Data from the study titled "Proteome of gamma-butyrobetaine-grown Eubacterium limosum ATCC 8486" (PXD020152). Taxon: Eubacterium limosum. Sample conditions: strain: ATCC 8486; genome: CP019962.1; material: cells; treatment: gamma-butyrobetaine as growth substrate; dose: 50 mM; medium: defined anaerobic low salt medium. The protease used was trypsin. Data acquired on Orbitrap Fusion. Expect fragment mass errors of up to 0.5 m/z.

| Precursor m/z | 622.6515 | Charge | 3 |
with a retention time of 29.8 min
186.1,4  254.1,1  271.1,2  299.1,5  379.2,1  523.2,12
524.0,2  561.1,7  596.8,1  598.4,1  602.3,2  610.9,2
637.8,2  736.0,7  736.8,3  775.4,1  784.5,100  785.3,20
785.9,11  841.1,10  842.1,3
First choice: ANIPPVLHMGSC[Carbamidomethyl]VDISR (confidence 90%)
Molecular formula: C79H132N24O24S2
Error: +2.1 ppm
Explained intensity: 74%
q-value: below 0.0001
Neutral mass: 1864.933 Da
Residues the ladder does not order: A1-N2, P5-R17
Annotated peaks: b2+ = 186.1 | b3+ = 299.1 | y14+++ = 523.2 | y15+++ = 561.1 | y13++ = 736.0 | y14++ = 784.5 | y15++ = 841.1